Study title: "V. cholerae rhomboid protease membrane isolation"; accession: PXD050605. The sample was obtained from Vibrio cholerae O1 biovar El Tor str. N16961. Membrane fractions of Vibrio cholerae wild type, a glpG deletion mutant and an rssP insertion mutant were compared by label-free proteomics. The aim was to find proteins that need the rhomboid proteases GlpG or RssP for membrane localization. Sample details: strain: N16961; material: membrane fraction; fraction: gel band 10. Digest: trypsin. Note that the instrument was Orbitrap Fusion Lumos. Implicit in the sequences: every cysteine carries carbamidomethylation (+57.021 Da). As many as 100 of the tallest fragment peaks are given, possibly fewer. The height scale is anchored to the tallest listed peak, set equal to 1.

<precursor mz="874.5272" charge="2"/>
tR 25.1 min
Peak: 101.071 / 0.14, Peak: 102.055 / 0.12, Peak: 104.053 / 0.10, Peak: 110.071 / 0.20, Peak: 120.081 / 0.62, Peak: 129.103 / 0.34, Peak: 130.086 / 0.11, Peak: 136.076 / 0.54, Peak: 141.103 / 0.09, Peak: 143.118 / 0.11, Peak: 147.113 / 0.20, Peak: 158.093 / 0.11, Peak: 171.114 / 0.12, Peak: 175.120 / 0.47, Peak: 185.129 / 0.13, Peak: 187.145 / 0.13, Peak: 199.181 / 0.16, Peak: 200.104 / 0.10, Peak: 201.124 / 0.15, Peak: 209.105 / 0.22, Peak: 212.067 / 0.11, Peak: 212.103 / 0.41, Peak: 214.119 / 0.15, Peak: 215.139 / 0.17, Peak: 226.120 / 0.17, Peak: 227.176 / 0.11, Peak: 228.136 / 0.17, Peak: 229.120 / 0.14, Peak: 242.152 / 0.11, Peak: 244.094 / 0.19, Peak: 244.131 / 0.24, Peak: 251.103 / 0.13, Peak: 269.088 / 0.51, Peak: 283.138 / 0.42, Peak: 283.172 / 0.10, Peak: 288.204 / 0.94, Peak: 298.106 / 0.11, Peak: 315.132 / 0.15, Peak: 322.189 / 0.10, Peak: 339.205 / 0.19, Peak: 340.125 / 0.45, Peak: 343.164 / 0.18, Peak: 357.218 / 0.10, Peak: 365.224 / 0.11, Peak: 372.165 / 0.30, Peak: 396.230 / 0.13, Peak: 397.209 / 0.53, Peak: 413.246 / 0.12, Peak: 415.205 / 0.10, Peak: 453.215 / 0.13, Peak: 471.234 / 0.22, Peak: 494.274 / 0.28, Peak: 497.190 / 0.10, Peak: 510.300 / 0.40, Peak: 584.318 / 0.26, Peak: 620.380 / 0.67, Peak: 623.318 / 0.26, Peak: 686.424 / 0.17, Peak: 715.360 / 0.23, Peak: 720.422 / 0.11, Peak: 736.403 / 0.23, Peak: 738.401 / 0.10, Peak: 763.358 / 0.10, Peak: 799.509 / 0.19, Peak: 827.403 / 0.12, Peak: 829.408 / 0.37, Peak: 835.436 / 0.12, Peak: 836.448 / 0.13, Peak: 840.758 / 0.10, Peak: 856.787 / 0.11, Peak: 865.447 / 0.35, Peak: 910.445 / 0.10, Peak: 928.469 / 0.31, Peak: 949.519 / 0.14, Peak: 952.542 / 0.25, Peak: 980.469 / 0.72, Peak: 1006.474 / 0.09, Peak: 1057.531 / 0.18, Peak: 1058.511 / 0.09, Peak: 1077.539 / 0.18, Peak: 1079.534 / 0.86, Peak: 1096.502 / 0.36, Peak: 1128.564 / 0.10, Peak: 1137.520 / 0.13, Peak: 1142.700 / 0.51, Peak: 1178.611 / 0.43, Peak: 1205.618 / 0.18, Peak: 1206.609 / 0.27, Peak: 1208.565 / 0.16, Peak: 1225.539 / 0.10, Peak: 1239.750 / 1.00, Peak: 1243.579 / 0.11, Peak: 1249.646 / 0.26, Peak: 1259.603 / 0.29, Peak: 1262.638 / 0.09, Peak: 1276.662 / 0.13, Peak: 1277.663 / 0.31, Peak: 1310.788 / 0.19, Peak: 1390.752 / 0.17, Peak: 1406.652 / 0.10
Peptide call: ILPNAPPFVIGLLDIR, probability 99%
Precursor mass error: +0.1 ppm; Share of listed intensity explained: 22%; Cleavages seen: 8 of 15; Protein: Chemotaxis protein CheW (VC_A1093, Q9KKL1); Protein's organism: Vibrio cholerae
Annotation: y1 175.12, y2 288.20, y6 686.42, y7 799.51, y10 1142.70, y11 1239.75, y11++ 620.38, y12 1310.79, b2 227.18, y1-NH3 158.09, a2 199.18, imm. F 120.08
Probable co-eluting peptide: AHYVLMNVEADQAVVDELETAFR (3+), giving b2 209.11, y2 322.19, b4 471.23, y4 494.27, b5 584.32, y5 623.32, b6 715.36, y6 736.40, b7 829.41, y7 865.45, b8 928.47, y8 980.47, y9 1079.53, y10 1178.61, b11 1243.58, y11 1249.65